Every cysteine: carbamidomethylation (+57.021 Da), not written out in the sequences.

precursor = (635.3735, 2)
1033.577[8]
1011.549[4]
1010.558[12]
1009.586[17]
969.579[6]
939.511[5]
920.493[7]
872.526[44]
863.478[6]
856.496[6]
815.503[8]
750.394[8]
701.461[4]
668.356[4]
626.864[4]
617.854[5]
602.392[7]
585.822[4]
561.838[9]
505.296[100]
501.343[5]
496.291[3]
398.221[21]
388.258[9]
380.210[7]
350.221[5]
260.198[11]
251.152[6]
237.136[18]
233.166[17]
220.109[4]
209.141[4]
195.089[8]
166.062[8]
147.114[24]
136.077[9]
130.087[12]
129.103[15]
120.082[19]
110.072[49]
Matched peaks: {"immonium H": 110.072, "immonium F": 120.082, "y(1)-H2O+": 129.103, "y(1)-NH3+": 130.087, "y(1)+": 147.114, "int(HG)": 195.089, "a(2)+": 233.166, "int(LH)": 251.152, "y(2)+": 260.198, "b(3)-H2O+": 380.210, "y(4)+": 388.258, "b(3)+": 398.221, "y(10)-H2O++": 496.291, "y(5)+": 501.343, "y(10)++": 505.296, "y(11)++": 561.838, "y(6)+": 602.392, "prec-NH3++": 626.864, "b(6)+": 668.356, "y(7)+": 701.461, "y(8)+": 815.503, "y(9)+": 872.526, "b(9)+": 939.511, "y(10)+": 1009.586}
What it could be: {"FLHGNVTLGALK": "confident, 99%"}
Modified residues: none | Elemental formula: C59H96N16O15 | Error: +6.6 ppm | Backbone bonds with an ion: 11 of 11 | Protein's organism: Homo sapiens | Residues the ladder does not order: none

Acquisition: Sample from Homo sapiens. The peptides result from digestion with trypsin. Fragmentation type: HCD.